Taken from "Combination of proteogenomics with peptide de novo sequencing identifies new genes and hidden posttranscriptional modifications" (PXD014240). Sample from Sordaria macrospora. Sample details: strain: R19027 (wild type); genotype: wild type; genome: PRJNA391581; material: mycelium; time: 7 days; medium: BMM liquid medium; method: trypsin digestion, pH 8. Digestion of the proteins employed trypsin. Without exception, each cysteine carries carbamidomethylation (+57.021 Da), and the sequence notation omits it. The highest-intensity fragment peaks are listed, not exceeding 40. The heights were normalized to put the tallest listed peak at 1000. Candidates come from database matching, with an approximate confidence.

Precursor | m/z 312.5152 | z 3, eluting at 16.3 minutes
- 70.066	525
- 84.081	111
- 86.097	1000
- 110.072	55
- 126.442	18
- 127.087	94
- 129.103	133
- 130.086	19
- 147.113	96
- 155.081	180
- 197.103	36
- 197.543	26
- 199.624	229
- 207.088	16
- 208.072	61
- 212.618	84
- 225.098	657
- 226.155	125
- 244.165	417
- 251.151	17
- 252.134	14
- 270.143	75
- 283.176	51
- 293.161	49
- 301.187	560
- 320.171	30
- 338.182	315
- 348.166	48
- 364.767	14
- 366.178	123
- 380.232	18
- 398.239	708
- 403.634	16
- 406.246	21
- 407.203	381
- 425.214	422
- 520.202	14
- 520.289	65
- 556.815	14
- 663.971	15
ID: SHISLPGPK
Confidence: 99%
Other contenders: none in contention
Error: +0.2 ppm; Bond coverage: 7 of 8; Protein: Heterokaryon incompatibility domain-containing protein (SMACR_04480, A0A8S8ZYM9); Protein's organism: Sordaria macrospora; Neutral mass: 934.524 Da
Peak labels: 70.066 (Imm-P) | 84.081 (Imm-K-NH3) | 86.097 (Imm-L/I) | 110.072 (Imm-H) | 127.087 (int PG-CO) | 129.103 (y(1)-H2O) | 130.086 (y(1)-NH3) | 147.113 (y(1)) | 155.081 (int PG) | 197.103 (a(2)) | 199.624 (y(4)^2) | 207.088 (b(2)-H2O) | 225.098 (b(2)) | 226.155 (y(2)-H2O) | 244.165 (y(2)) | 251.151 (int HI) | 252.134 (int PGP) | 283.176 (y(3)-H2O) | 301.187 (y(3)) | 320.171 (b(3)-H2O) | 338.182 (b(3)) | 398.239 (y(4)) | 407.203 (b(4)-H2O) | 425.214 (b(4)) | 520.289 (b(5)-H2O)